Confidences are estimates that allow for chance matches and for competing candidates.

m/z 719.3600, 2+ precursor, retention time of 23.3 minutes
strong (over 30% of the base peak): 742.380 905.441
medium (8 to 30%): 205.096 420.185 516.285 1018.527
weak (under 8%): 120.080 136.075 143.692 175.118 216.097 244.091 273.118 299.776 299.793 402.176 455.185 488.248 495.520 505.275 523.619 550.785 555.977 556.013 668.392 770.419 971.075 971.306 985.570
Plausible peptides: {"FGSQIYPENNIR": "near certain, 99%"}
Theoretical neutral mass: 1436.7048 Da | Precursor error: +0.4 ppm | Share of listed intensity explained: 83% | Measured neutral mass: 1436.705 Da
Peak identities:
| m/z | ion |
|---|---|
| 120.080 | imm(F) |
| 136.075 | imm(Y) |
| 175.118 | y(1) |
| 205.096 | b(2) |
| 216.097 | int. SQ |
| 244.091 | int. EN |
| 273.118 | int. GSQ |
| 402.176 | b(4)-H2O |
| 420.185 | b(4) |
| 455.185 | int. PENN |
| 516.285 | y(4) |
| 742.380 | y(6) |
| 905.441 | y(7) |
| 1018.527 | y(8) |

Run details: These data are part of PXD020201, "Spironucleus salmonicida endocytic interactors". The sample is from Spironucleus salmonicida. Conditions of this sample: extract: native anti-HA co-immunoprecipitation eluate. The enzyme used for digestion was trypsin. The instrument was Orbitrap Fusion Lumos.